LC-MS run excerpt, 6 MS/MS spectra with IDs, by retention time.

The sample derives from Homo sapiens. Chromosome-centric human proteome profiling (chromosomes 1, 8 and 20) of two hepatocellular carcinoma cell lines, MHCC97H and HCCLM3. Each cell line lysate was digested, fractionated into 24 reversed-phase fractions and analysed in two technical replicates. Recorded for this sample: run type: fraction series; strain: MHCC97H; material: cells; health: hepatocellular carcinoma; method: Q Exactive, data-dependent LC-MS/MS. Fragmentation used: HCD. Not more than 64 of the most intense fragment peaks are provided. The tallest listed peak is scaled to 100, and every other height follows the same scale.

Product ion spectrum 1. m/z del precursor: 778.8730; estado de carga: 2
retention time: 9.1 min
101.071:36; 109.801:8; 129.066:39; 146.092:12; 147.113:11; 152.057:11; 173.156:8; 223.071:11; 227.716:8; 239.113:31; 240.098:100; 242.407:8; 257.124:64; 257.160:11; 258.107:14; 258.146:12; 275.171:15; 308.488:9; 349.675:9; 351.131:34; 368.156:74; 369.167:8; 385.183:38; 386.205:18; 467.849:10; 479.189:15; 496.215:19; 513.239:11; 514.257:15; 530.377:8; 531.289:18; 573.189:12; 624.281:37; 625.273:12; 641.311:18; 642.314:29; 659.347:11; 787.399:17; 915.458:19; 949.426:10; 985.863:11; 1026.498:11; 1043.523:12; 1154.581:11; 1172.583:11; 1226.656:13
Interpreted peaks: 101.071 -> a1; 147.113 -> y1; 239.113 -> b2-H2O; 240.098 -> b2-NH3; 257.124 -> b2; 257.160 -> y2-H2O; 258.107 -> internal-QQ[Deamidated]; 258.146 -> y2-NH3; 275.171 -> y2; 368.156 -> b3-NH3; 385.183 -> b3; 386.205 -> y3-NH3; 496.215 -> b4-H2O; 513.239 -> internal-QQQQ; 514.257 -> y4-NH3; 531.289 -> y4; 642.314 -> y5-NH3; 659.347 -> y5; 787.399 -> y6; 915.458 -> y7; 1026.498 -> y8-NH3; 1043.523 -> y8
First choice: QQQQ[Deamidated]QQQQQQQK
Certainty: 85%
Could also be: QQQQQQQQQQQK selected as M+1 (5%); QQQQQ[Deamidated]QQQQQQK (5%)
Neutral mass: 1555.731 Da | Residues whose order the peaks leave open: none

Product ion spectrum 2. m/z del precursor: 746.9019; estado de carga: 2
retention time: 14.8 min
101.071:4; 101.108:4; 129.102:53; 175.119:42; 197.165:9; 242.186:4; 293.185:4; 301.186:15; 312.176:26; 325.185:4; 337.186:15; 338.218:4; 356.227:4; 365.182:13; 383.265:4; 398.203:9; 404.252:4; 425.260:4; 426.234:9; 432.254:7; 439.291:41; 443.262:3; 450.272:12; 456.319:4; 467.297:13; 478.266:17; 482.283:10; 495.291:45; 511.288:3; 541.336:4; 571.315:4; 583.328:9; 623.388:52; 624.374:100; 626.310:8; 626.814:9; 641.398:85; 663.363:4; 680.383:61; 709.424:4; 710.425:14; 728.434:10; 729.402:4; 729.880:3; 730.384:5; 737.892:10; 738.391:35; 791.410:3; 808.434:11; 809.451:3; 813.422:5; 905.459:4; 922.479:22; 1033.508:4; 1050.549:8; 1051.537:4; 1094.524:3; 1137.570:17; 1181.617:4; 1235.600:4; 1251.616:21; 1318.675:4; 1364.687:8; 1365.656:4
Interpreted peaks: 101.071 -> Q immonium; 101.108 -> a1; 175.119 -> y1; 242.186 -> b2; 312.176 -> y2; 338.218 -> b3-H2O; 356.227 -> b3; 398.203 -> b7-H2O++; 425.260 -> y3; 426.234 -> b4-NH3; 443.262 -> b4; 482.283 -> y4; 571.315 -> b5; 583.328 -> y5; 626.310 -> y11++; 626.814 -> y11++ iso1; 663.363 -> y6-NH3; 680.383 -> y6; 737.892 -> parent-H2O++; 738.391 -> parent-NH3++; 791.410 -> y7-NH3; 808.434 -> y7; 813.422 -> b7; 905.459 -> y8-NH3; 922.479 -> y8; 1033.508 -> y9-NH3; 1050.549 -> y9; 1137.570 -> y10; 1181.617 -> b11; 1251.616 -> y11; 1318.675 -> b12; 1364.687 -> y12
First choice: KINSQNQPTGIHR
Certainty: 99%
Neutral mass: 1491.789 Da | Residues whose order the peaks leave open: none

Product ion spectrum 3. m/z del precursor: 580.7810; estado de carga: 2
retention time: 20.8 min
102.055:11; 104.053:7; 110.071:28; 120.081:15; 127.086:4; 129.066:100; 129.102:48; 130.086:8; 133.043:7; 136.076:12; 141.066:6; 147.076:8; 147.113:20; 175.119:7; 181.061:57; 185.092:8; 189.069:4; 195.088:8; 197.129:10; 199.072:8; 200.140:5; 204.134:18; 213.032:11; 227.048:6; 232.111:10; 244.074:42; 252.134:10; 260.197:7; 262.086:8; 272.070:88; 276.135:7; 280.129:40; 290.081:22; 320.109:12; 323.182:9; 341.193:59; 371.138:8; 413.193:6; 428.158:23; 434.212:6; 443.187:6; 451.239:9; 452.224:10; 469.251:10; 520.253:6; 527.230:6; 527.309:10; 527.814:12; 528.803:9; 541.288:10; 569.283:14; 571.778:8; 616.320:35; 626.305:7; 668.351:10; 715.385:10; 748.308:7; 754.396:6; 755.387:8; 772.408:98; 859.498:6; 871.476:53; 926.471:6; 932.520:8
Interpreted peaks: 102.055 -> a1; 110.071 -> H immonium; 120.081 -> F immonium; 129.102 -> y1-H2O; 130.086 -> y1-NH3; 133.043 -> C(cam) immonium; 147.113 -> y1; 195.088 -> internal-HG; 204.134 -> y2; 262.086 -> a2; 272.070 -> b2-H2O; 276.135 -> internal-FQ; 290.081 -> b2; 323.182 -> y3-H2O; 341.193 -> y3; 371.138 -> b3-H2O; 413.193 -> internal-FQH; 428.158 -> b4-H2O; 451.239 -> y4-H2O; 452.224 -> y4-NH3; 469.251 -> y4; 527.230 -> b5-H2O; 571.778 -> parent-H2O++; 616.320 -> y5; 715.385 -> y6; 755.387 -> y7-NH3; 772.408 -> y7; 871.476 -> y8
First choice: [Acetyl]-SC[Carbamidomethyl]VGVFQHGK
Certainty: 99%
Neutral mass: 1159.547 Da | Residues whose order the peaks leave open: S1-C2

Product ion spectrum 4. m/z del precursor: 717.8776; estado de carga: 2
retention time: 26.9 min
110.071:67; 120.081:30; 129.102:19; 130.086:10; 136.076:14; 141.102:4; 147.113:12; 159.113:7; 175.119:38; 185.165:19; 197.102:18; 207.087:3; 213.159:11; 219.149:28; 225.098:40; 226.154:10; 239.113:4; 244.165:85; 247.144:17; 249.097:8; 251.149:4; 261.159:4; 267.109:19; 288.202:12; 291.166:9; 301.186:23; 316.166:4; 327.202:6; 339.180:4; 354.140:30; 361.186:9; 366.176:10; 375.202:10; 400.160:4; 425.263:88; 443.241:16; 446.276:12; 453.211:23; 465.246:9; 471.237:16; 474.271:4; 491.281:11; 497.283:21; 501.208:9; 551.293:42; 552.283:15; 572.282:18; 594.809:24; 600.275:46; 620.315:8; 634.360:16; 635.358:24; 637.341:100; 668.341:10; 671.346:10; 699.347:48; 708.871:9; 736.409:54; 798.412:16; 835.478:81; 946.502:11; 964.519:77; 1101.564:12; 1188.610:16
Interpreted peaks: 110.071 -> H immonium; 120.081 -> F immonium; 175.119 -> y1; 197.102 -> internal-SH-CO; 207.087 -> internal-SH-H2O; 219.149 -> a2; 225.098 -> internal-SH; 239.113 -> internal-HE-CO; 247.144 -> b2; 249.097 -> internal-HE-H2O; 251.149 -> internal-HL; 267.109 -> internal-HE; 288.202 -> y2; 316.166 -> b3-H2O; 354.140 -> internal-SHE; 366.176 -> internal-HEV; 425.263 -> y3; 443.241 -> a4; 453.211 -> internal-SHEV; 465.246 -> internal-HEVV; 471.237 -> b4; 501.208 -> internal-FSHE; 551.293 -> y9++; 572.282 -> a5; 594.809 -> y10++; 600.275 -> b5; 620.315 -> y5-NH3; 637.341 -> y5; 668.341 -> y11++; 671.346 -> a6; 699.347 -> b6; 708.871 -> parent-H2O++; 736.409 -> y6; 798.412 -> b7; 835.478 -> y7; 946.502 -> y8-H2O; 964.519 -> y8; 1188.610 -> y10
First choice: VFSHEVVPDHLR
Certainty: 99%
Neutral mass: 1433.741 Da | Residues whose order the peaks leave open: P8-D9

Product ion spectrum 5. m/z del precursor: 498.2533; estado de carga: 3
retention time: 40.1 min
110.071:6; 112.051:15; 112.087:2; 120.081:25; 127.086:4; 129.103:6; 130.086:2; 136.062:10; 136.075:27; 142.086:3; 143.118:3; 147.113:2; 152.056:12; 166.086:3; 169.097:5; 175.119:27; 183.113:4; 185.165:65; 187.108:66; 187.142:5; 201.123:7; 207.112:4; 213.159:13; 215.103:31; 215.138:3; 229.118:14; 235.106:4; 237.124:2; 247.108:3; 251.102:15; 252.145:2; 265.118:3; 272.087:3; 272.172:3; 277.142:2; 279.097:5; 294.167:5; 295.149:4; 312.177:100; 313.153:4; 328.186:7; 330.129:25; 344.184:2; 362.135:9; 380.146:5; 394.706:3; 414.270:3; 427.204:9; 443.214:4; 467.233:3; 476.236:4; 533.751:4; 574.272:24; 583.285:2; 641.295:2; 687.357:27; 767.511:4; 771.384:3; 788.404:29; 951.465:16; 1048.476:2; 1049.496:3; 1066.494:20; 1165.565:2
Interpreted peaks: 110.071 -> H immonium; 112.087 -> R-NH3 immonium; 120.081 -> F immonium; 136.075 -> Y immonium; 175.119 -> y1; 185.165 -> a2; 187.108 -> internal-DV-CO; 187.142 -> internal-TL-CO; 201.123 -> internal-LD-CO; 213.159 -> b2; 215.103 -> internal-DV; 215.138 -> internal-TL; 229.118 -> internal-LD; 237.124 -> internal-YT-CO; 247.108 -> internal-YT-H2O; 251.102 -> internal-DY-CO; 265.118 -> internal-YT; 279.097 -> internal-DY; 294.167 -> y2-H2O; 295.149 -> y2-NH3; 312.177 -> y2; 328.186 -> b3; 330.129 -> internal-DVD; 344.184 -> y5++; 362.135 -> internal-DYT-H2O; 380.146 -> internal-DYT; 394.706 -> y6++; 427.204 -> y3; 443.214 -> internal-LDVD; 467.233 -> y7-H2O++; 476.236 -> y7++; 533.751 -> y8++; 574.272 -> y4; 583.285 -> y9++; 687.357 -> y5; 771.384 -> y6-NH3; 788.404 -> y6; 951.465 -> y7; 1048.476 -> y8-H2O; 1066.494 -> y8; 1165.565 -> y9
First choice: VLDVDYTLFDHR
Certainty: 99%
Neutral mass: 1491.738 Da | Residues whose order the peaks leave open: V1-L2

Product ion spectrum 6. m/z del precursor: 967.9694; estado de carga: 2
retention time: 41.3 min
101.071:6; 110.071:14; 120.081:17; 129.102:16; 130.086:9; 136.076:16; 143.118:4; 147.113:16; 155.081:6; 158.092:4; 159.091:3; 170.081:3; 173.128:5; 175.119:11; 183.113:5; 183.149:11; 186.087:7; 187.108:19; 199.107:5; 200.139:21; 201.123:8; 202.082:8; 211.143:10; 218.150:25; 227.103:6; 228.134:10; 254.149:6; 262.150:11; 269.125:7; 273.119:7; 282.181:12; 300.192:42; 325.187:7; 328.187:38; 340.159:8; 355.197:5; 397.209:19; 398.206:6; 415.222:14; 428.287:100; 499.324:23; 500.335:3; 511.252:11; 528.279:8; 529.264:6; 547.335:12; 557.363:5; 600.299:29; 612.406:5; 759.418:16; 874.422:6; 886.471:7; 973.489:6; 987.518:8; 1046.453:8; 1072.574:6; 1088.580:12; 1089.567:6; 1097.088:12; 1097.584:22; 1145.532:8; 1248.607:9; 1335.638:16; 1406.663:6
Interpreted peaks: 129.102 -> y1-H2O; 130.086 -> y1-NH3; 147.113 -> y1; 158.092 -> internal-NA-CO; 183.149 -> internal-PL-CO; 186.087 -> internal-NA; 187.108 -> internal-VS; 200.139 -> y2-H2O; 201.123 -> a2; 202.082 -> internal-SN; 211.143 -> internal-PL; 218.150 -> y2; 273.119 -> internal-SNA; 282.181 -> internal-LAP; 300.192 -> a3; 328.187 -> b3; 397.209 -> b4-H2O; 415.222 -> b4; 428.287 -> y4; 499.324 -> y5; 511.252 -> b5-H2O; 529.264 -> b5; 600.299 -> b6; 612.406 -> y6; 1088.580 -> y10; 1248.607 -> y11; 1335.638 -> y12; 1406.663 -> y13
First choice: N[Deamidated]IVSNASC[Carbamidomethyl]TTNC[Carbamidomethyl]LAPLAK
Certainty: 99%
Neutral mass: 1933.924 Da | Residues whose order the peaks leave open: N1-V3, T9-C12, P15-L16